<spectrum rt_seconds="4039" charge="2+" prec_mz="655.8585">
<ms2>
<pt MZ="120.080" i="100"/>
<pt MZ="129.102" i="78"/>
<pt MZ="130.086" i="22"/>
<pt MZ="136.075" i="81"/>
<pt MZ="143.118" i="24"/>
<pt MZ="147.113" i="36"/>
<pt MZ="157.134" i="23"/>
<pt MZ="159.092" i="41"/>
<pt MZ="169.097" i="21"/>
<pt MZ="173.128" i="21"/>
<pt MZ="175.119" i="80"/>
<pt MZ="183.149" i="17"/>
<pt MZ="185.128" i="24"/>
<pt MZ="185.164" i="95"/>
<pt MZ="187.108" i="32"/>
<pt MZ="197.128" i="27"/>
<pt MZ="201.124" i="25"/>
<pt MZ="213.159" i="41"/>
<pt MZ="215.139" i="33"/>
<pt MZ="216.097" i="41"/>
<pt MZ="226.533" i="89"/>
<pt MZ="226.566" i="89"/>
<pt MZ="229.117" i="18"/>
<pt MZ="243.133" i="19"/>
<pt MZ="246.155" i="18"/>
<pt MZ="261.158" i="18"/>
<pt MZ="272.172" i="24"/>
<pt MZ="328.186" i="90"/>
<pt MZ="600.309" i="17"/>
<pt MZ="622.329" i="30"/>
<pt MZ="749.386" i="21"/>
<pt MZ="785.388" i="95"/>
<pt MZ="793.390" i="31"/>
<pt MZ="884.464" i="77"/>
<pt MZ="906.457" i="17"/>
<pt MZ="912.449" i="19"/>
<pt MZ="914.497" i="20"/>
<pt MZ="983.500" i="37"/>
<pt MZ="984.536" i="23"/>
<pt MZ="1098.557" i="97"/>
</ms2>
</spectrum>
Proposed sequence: VLDVVYYGNLR
Assignment confidence: secure
Other contenders: -
Formula: C61H95N15O17
Mass error: -0.4 ppm
Cleavages seen: 6 of 10
Precursor neutral mass: 1309.702 Da
Ions assigned: [(175.119, "y1"), (622.329, "y5"), (785.388, "y6"), (884.464, "y7"), (1098.557, "y9"), (213.159, "b2"), (328.186, "b3"), (185.164, "a2"), (201.124, "internal-LD-CO"), (229.117, "internal-LD"), (136.075, "imm Y")]

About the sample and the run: Sample conditions: material: tomb wall material. Cleaved with trypsin. Measurements were performed with Orbitrap Exploris 480 as the instrument.